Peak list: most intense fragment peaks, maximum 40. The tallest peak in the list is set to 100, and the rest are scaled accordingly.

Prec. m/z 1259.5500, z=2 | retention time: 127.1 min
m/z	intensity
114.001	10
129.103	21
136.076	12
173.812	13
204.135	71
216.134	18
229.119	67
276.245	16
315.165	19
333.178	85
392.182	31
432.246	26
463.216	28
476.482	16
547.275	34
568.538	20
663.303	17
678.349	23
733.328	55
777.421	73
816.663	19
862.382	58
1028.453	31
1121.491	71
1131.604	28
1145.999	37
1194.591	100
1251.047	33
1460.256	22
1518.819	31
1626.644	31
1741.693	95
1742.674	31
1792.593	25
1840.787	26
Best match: VEYASKVDENFDC(+57.02)VEADDVEGK
Certainty: 99%
Monoisotopic mass: 2517.0853 Da | Matched intensity: 70% | Cleavages seen: 13 of 21 | Protein: Histone acetyltransferase type B catalytic subunit (HAT1, O14929) | Organism: Homo sapiens | Order taken from the database: V1-E2, S5-K6, E9-D12, C13-V14, A16-D17, G21-K22
What each peak is: 1741.693 (y15); 333.178 (y3); 777.421 (b7); 1121.491 (y10); 204.135 (y2); 229.119 (b2); 862.382 (y8); 733.328 (y7); 547.275 (y5); 1251.047 (precursor-NH3^2); 1028.453 (y18^2); 1626.644 (y14); 392.182 (b3); 463.216 (b4); 1840.787 (y16); 432.246 (y4); 678.349 (b6); 129.103 (y1-H2O); 315.165 (y3-H2O); 216.134 (int SK); 136.076 (imm(Y))

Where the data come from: Source species: Homo sapiens. Sample conditions: strain: HEK293T; material: cells; method: Q Exactive, data-dependent MS/MS. Enzyme: trypsin. The fragmentation method was HCD.